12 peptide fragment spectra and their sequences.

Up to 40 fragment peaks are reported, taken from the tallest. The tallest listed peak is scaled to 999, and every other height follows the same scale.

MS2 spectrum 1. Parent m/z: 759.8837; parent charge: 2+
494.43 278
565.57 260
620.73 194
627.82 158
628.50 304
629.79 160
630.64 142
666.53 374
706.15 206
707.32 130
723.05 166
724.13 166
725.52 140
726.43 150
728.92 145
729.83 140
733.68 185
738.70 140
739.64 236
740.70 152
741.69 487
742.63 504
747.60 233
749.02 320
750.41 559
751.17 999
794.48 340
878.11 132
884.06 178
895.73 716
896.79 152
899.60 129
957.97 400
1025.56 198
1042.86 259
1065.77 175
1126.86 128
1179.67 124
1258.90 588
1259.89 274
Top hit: FISEFTQTATAFR
Assignment confidence: confident
Close rivals: nothing close
Matched intensity: 45% | Protein match: Vacuolar protein sorting-associated protein 51 homolog (SELMODRAFT_178902, D8SDP7) | Measured neutral mass: 1517.753 Da
Matched peaks:
mz,ion
494.43,y4
565.57,y5
666.53,y6
794.48,y7
895.73,y8
1042.86,y9
1258.90,y11
725.52,b6
1025.56,b9
1126.86,b10
1179.67,b11-H2O
751.17,precursor-H2O++
896.79,y8 13C
1259.89,y11 13C

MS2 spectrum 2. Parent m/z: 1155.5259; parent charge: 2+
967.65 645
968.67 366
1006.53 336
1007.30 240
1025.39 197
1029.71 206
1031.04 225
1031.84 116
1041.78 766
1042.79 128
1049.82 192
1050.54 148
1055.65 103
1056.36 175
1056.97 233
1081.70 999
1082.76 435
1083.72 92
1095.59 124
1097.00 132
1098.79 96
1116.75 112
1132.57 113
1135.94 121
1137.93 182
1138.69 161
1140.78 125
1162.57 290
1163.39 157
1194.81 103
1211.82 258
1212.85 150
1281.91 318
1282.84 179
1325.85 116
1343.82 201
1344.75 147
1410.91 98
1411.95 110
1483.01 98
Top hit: ADVDEALDAESINPGDQFFEK
Assignment confidence: probable
Close rivals: nothing close
Matched intensity: 48% | Measured neutral mass: 2309.037 Da
Matched peaks:
mz,ion
967.65,y8
1081.70,y9
1194.81,y10
1281.91,y11
1410.91,y12
1029.71,b10
1116.75,b11
1343.82,b13
1211.82,b12-H2O
1325.85,b13-H2O
968.67,y8 13C
1082.76,y9 13C
1212.85,b12-H2O 13C
1282.84,y11 13C
1344.75,b13 13C

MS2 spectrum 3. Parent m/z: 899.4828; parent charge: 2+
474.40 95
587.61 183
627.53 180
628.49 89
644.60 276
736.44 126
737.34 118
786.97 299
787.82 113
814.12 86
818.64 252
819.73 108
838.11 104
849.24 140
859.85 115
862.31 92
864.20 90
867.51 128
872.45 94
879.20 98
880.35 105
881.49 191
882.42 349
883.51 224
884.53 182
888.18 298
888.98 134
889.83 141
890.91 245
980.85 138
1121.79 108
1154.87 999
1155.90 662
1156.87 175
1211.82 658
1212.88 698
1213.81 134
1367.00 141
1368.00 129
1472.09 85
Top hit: NIVFLGPPAAPM(ox)AALGDK
Assignment confidence: probable
Close rivals: nothing close
Matched intensity: 51% | Measured neutral mass: 1796.951 Da
Matched peaks:
mz,ion
818.64,y8
889.83,y9
1154.87,y12
1211.82,y13
1472.09,y15
474.40,b4
587.61,b5
644.60,b6
980.85,b10
1367.00,b14
627.53,b6-NH3
890.91,precursor-H2O++
628.49,b6-NH3 13C
819.73,y8 13C
1155.90,y12 13C
1368.00,b14 13C

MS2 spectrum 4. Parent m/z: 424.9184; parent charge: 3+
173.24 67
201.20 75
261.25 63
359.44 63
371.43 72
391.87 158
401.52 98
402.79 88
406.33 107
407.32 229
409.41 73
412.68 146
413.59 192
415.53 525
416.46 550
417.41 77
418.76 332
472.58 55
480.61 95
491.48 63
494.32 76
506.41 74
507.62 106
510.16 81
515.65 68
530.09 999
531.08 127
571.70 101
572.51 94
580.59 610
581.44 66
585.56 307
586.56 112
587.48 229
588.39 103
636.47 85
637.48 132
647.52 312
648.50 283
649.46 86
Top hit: ITVVVIDEEKK
Assignment confidence: probable
Close rivals: nothing close
Matched intensity: 25% | Measured neutral mass: 1271.733 Da
Matched peaks:
mz,ion
480.61,y8++
530.09,y9++
580.59,y10++
494.32,b5-H2O

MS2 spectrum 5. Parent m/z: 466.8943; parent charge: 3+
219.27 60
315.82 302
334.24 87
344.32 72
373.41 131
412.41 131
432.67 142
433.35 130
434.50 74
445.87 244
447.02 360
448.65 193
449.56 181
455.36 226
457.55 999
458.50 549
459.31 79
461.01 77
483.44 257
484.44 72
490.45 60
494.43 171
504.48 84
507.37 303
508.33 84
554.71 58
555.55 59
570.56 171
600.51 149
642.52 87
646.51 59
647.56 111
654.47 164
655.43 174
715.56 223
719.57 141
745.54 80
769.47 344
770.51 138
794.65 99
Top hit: RVGVAM(ox)DFSEGSK
Assignment confidence: confident
Close rivals: nothing close
Matched intensity: 37% | Protein match: UspA domain-containing protein (SELMODRAFT_155902, D8RRV6) | Measured neutral mass: 1397.661 Da
Matched peaks:
mz,ion
507.37,y5
654.47,y6
769.47,y7
494.43,y9++
412.41,b4
483.44,b5
315.82,b6++
745.54,b7
373.41,b7++
447.02,b8++
461.01,precursor-H2O+++
484.44,b5 13C
508.33,y5 13C
770.51,y7 13C

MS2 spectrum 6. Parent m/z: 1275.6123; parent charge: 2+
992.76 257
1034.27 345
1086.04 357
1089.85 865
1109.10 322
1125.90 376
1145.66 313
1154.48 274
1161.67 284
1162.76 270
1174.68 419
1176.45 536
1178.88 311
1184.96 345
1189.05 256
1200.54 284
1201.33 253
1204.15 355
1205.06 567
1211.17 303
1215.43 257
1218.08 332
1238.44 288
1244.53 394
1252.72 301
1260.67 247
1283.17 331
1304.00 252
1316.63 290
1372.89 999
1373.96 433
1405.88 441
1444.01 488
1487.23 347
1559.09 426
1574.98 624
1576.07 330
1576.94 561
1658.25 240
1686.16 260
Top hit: EGFPSEFVVDAPADPYLNDALQR
Assignment confidence: probable
Close rivals: nothing close
Matched intensity: 30% | Measured neutral mass: 2549.210 Da
Matched peaks:
mz,ion
1089.85,y9
1205.06,y10
1372.89,y12
1444.01,y13
1559.09,y14
1658.25,y15
1178.88,b11
992.76,b9 or y8
1373.96,y12 13C

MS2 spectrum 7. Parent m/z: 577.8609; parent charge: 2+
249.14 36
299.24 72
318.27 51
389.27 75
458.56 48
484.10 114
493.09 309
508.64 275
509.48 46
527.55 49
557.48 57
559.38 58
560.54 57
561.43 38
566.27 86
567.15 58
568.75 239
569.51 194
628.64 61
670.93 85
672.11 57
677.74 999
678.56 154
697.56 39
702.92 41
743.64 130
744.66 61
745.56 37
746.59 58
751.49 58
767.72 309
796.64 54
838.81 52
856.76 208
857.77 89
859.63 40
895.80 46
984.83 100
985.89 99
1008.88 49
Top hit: AVQIDGLVVLK
Assignment confidence: confident
Close rivals: nothing close
Matched intensity: 32% | Measured neutral mass: 1153.707 Da
Matched peaks:
mz,ion
458.56,y4
628.64,y6
743.64,y7
856.76,y8
984.83,y9
493.09,y9++
299.24,b3
527.55,b5
697.56,b7
796.64,b8
895.80,b9
1008.88,b10
838.81,y8-H2O
484.10,y9-H2O++
744.66,y7 13C
857.77,y8 13C

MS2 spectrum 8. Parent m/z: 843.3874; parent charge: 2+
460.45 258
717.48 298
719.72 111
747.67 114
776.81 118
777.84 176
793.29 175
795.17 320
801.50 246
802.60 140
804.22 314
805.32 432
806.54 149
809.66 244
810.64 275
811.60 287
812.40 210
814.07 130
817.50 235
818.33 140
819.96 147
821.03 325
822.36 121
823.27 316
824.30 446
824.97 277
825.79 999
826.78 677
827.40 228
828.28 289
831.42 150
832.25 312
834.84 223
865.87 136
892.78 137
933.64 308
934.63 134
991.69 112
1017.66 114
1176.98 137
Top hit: SSSM(ox)TGSVESGTVAVDR
Assignment confidence: probable
Close rivals: nothing close
Matched intensity: 13% | Protein match: Uncharacterized protein (SELMODRAFT_94950, D8RJ94) | Measured neutral mass: 1684.760 Da
Matched peaks:
mz,ion
460.45,y4
717.48,y7
804.22,y8
933.64,y9
934.63,y9 13C

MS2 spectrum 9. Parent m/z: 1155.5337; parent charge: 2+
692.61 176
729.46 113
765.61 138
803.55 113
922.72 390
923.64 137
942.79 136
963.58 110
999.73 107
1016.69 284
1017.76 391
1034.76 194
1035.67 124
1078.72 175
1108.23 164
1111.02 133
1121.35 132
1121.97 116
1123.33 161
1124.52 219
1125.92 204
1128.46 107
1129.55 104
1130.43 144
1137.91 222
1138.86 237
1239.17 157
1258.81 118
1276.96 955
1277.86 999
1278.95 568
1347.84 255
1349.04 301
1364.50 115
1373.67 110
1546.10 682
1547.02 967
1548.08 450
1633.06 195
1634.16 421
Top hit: ASTTDTTSPTAPTGVTEGTGQDSK
Assignment confidence: probable
Close rivals: nothing close
Matched intensity: 37% | Measured neutral mass: 2309.053 Da
Matched peaks:
mz,ion
692.61,y7
922.72,y9
1078.72,y11
1276.96,y13
1347.84,y14
1546.10,y16
1633.06,y17
765.61,b8
963.58,b10
1034.76,b11
803.55,y8-H2O
1258.81,y13-H2O
1016.69,b11-H2O
923.64,y9 13C
1035.67,b11 13C

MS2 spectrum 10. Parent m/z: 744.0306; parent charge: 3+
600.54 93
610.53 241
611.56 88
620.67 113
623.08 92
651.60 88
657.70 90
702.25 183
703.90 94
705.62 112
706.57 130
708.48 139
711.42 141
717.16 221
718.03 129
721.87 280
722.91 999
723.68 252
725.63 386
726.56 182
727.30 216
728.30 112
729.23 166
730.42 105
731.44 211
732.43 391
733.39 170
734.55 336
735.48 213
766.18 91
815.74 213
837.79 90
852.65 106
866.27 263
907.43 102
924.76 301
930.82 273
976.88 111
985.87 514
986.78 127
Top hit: LM(ox)SEEDKEQTVSNIANHIR
Assignment confidence: probable
Close rivals: nothing close
Matched intensity: 16% | Measured neutral mass: 2229.070 Da
Matched peaks:
mz,ion
610.53,y5
924.76,y8
985.87,y17++
705.62,y6-H2O
837.79,y7 or b15-H2O++
611.56,y5 13C

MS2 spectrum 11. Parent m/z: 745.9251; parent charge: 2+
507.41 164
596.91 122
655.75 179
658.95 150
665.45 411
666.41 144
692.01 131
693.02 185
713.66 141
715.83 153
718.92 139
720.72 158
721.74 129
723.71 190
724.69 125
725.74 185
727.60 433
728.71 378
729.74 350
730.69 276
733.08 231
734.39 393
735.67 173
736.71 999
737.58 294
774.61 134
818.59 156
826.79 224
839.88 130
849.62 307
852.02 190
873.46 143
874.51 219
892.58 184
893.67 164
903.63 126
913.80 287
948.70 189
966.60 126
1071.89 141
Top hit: LSSALAVLASASSVSK
Assignment confidence: probable
Close rivals: nothing close
Matched intensity: 21% | Measured neutral mass: 1489.836 Da
Matched peaks:
mz,ion
507.41,y5
665.45,y7
849.62,y9
948.70,y10
826.79,b9
913.80,b10
1071.89,b12
666.41,y7 13C

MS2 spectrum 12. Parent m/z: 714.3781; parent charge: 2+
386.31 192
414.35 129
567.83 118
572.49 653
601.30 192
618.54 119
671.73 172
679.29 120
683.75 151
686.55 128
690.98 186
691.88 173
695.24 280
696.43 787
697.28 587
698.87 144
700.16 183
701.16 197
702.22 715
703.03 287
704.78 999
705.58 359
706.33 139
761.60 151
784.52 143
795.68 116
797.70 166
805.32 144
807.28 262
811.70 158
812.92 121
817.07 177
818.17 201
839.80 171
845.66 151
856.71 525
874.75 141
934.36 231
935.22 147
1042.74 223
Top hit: NAVMDLLVWPNR
Assignment confidence: probable
Close rivals: nothing close
Matched intensity: 19% | Measured neutral mass: 1426.742 Da
Matched peaks:
mz,ion
386.31,y3
572.49,y4
671.73,y5
784.52,y6
856.71,b8
1042.74,b9

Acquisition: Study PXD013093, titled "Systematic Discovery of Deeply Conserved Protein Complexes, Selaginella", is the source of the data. The sample was sourced from Selaginella moellendorffii. Proteins were cut into peptides with trypsin. Spectra from Orbitrap Fusion Lumos. Low-resolution MS/MS; allow 0.5 m/z on fragment masses.